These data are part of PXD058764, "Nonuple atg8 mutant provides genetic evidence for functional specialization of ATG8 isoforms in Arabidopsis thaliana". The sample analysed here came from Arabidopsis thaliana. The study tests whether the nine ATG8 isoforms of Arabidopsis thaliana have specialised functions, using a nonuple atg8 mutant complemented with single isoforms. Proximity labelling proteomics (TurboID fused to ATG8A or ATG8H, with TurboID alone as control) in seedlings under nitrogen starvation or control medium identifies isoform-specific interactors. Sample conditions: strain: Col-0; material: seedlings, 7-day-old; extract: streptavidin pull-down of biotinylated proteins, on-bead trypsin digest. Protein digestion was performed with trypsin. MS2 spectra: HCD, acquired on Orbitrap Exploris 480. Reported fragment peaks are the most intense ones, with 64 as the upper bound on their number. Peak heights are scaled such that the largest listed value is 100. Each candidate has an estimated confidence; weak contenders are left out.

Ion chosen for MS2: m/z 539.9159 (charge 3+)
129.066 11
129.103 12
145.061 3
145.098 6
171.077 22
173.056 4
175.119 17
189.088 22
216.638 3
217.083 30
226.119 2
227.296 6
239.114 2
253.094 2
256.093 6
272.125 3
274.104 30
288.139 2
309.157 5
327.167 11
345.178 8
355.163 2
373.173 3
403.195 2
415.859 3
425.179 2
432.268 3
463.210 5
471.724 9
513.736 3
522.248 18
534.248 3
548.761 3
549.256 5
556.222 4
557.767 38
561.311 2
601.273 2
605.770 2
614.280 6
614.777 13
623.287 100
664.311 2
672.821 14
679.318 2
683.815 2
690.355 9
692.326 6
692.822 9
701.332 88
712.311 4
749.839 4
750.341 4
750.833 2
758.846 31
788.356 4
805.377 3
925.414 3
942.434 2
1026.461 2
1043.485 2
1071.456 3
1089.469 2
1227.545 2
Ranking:
1) TDGVMATHDEETRR [confident]
Mods: none
Formula: C63H104N22O26S
Monoisotopic mass: 1616.7213 Da
Bond coverage: 12 of 13
Precursor neutral mass: 1616.726 Da
Order not fixed by the main ion series: T12-R13
Matched peaks:
- y1, 175.119
- y3, 432.268
- y3^2+, 216.638
- y4, 561.311
- y5, 690.355
- y6, 805.377
- y6^2+, 403.195
- y7, 942.434
- y7^2+, 471.724
- y8, 1043.485
- y8^2+, 522.248
- y9^2+, 557.767
- y10^2+, 623.287
- y11^2+, 672.821
- y12^2+, 701.332
- y13^2+, 758.846
- b2, 217.083
- b3, 274.104
- b4, 373.173
- y6-NH3, 788.356
- y7-NH3, 925.414
- y7-NH3^2+, 463.210
- y8-NH3, 1026.461
- y8-NH3^2+, 513.736
- y9-H2O^2+, 548.761
- y9-NH3^2+, 549.256
- y10-H2O^2+, 614.280
- y10-NH3^2+, 614.777
- y11-NH3^2+, 664.311
- y12-H2O^2+, 692.326
- y12-NH3^2+, 692.822
- y13-H2O^2+, 749.839
- b3-H2O, 256.093
- b4-H2O, 355.163
- a2, 189.088
- a4, 345.178
- internal DG-CO, 145.061
- internal DG, 173.056
- internal TH, 239.114
- internal HD, 253.094
- internal DGV, 272.125
- internal GVM, 288.139
- internal ATHD, 425.179
- y13-H2O^2+ M+1, 750.341